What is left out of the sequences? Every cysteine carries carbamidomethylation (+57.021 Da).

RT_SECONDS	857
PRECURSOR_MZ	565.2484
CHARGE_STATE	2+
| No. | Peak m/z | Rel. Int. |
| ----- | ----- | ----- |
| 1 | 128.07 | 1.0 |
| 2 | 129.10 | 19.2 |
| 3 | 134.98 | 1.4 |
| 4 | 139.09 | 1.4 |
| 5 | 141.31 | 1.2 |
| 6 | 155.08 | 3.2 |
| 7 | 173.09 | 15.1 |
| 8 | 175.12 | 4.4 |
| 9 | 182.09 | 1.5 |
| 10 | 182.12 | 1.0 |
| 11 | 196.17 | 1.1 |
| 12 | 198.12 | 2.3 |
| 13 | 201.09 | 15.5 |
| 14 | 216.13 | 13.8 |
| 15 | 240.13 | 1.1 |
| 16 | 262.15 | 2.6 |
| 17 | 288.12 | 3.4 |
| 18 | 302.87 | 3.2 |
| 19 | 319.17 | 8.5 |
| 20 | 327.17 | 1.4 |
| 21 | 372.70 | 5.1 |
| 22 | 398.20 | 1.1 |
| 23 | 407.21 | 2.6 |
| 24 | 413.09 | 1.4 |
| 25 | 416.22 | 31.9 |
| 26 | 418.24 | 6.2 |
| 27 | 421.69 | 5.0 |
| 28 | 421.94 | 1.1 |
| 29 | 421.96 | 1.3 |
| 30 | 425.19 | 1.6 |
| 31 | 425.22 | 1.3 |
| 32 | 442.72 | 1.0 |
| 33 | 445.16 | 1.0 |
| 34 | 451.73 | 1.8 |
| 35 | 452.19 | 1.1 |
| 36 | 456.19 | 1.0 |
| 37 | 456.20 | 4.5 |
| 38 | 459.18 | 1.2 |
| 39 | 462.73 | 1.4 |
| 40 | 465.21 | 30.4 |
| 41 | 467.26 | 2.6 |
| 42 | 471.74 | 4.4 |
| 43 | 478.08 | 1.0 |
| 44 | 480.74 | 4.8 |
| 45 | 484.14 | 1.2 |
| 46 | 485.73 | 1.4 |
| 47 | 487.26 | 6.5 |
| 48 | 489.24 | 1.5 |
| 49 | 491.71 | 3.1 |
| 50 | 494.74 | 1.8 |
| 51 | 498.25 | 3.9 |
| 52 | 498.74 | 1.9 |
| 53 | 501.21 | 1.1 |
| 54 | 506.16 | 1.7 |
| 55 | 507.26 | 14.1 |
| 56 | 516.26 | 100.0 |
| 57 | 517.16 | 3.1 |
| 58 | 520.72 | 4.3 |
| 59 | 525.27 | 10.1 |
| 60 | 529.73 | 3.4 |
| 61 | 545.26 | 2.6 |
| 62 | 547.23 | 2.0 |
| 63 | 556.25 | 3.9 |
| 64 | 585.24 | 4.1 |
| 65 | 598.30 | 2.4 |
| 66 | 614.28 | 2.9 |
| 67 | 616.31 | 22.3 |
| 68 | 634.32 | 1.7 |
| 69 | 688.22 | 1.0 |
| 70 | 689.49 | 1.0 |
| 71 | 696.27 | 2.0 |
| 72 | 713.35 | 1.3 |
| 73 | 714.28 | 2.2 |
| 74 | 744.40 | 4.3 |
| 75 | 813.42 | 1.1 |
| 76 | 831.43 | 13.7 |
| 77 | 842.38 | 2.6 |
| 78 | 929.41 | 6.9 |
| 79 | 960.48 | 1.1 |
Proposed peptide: AESKES[Phospho]VGSR
ID confidence: almost certain
Chemical formula: C41H73N14O21P | Calculated monoisotopic mass: 1128.4812 Da | Precursor error: +0.9 ppm | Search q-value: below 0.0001 | Organism: Homo sapiens | Neutral mass: 1128.482 Da | Residues whose order the peaks leave open: none
Ions assigned:
173.09  a2
175.12  y1
198.12  internal SK-H2O
201.09  b2
216.13  internal SK
262.15  y2
288.12  b3
319.17  y3
372.70  y7-H3PO4++
398.20  b4-H2O
418.24  y4
421.69  y7++
456.20  y8-H2O++
465.21  y8++
480.74  y9-H3PO4++
487.26  y5-H3PO4
516.26  parent-H3PO4++
520.72  y9-H2O++
529.73  y9++
545.26  b5
556.25  parent-H2O++
585.24  y5
614.28  b6-H3PO4
616.31  y6-H3PO4
696.27  y6-H2O
713.35  b7-H3PO4
714.28  y6
744.40  y7-H3PO4
831.43  y8-H3PO4
842.38  y7
929.41  y8
960.48  y9-H3PO4

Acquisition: The sample under study is from Homo sapiens. Enzymatic digestion was performed using trypsin. Instrument: Q Exactive HF, HCD.